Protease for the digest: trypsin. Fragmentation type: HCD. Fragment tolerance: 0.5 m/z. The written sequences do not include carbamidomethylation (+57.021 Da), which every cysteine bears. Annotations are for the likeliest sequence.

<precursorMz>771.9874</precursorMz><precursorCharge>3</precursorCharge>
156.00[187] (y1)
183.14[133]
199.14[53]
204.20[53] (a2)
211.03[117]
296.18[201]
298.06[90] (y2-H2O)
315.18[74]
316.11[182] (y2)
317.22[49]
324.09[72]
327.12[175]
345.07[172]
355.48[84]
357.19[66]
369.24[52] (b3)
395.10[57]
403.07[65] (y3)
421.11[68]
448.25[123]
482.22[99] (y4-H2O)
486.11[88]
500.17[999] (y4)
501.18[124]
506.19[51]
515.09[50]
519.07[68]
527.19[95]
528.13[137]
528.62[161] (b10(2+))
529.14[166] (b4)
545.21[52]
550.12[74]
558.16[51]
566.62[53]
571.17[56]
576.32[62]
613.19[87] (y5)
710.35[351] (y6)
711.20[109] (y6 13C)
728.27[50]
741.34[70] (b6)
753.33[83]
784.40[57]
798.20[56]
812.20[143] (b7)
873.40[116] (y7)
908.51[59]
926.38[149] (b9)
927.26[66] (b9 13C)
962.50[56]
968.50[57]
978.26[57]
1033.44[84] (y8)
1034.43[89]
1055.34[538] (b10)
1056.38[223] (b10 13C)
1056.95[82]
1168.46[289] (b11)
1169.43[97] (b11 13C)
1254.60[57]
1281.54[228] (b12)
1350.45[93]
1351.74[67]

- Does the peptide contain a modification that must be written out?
  No, none to report.

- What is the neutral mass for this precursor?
  2312.940 Da = 3 × (m/z − 1.00728).

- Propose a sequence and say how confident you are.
  ACHCPDAGGELICYPLPSCH, 99%

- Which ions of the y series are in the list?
  y1, y2, y3, y4, y5, y6, y7 and y8.